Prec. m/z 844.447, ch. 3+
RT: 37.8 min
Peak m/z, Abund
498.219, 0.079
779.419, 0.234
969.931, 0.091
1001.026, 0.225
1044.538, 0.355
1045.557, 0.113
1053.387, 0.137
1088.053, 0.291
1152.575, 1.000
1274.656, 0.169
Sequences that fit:
1) VKESSAFRDIPVVIMSSENVPAR | tentative, 60%
Fragment ions: {"y(18)++": 1001.03, "y(19)++": 1044.54, "y(20)++": 1088.05, "y(21)++": 1152.58}

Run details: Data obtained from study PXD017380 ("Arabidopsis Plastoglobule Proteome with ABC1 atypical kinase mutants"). Species of origin: Arabidopsis thaliana. Conditions of this sample: strain: Col-0; time: 2.5 weeks growth; medium: soil, 16 hour photoperiod. Protease used: trypsin. For these measurements the instrument was Q Exactive.